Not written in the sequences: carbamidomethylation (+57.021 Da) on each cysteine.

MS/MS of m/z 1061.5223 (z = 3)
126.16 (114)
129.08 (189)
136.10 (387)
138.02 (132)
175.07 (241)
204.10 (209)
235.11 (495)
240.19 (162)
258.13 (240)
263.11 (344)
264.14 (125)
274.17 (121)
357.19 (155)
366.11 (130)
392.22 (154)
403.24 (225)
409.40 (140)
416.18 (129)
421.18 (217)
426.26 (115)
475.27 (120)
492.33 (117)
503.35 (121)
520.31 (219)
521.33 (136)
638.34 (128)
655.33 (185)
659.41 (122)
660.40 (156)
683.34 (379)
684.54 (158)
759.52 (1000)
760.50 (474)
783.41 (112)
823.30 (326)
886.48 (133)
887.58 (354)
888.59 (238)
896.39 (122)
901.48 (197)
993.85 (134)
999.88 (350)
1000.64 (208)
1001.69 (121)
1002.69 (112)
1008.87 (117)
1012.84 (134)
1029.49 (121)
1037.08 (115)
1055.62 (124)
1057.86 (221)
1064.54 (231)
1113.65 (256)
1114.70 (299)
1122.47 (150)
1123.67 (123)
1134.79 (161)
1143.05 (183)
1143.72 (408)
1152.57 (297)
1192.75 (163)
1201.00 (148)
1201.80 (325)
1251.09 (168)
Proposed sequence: YVEQYVGTEGASSS(ph)PTEGFLLKPVFLQR, probability 65%; alternatively YVEQYVGTEGASS(ph)SPTEGFLLKPVFLQR, probability 15%; alternatively YVEQYVGTEGAS(ph)SSPTEGFLLKPVFLQR, probability 10%; alternatively YVEQYVGTEGASSSPT(ph)EGFLLKPVFLQR, probability 5%
The fragments leave the site open.
Source protein: Paired amphipathic helix protein Sin3b (SIN3B, O75182); Position in protein: 990-1017; Organism: Homo sapiens; Observed mass: 3181.545 Da
What each peak is (first sequence): 136.10 [immonium Y], 175.07 [y1], 235.11 [a2], 263.11 [b2], 392.22 [b3], 416.18 [y3], 520.31 [b4], 655.33 [a5], 659.41 [y11^2], 683.34 [b5], 759.52 [y6], 760.50 [y6 M+1], 823.30 [y14^2], 887.58 [y7], 888.59 [y7 M+1], 993.85 [y17^2], 1000.64 [y8], 1001.69 [y8 M+1], 1055.62 [parent-H2O^3], 1057.86 [y19^2], 1113.65 [y9]

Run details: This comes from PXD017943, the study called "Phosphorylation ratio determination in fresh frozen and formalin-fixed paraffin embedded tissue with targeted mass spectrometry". The sample comes from Homo sapiens. Conditions of this sample: material: formalin-fixed paraffin-embedded brain tissue; clinical group: glioblastoma multiforme. Acquisition instrument: Orbitrap Fusion Lumos. Low-resolution MS/MS; allow 0.5 m/z on fragment masses.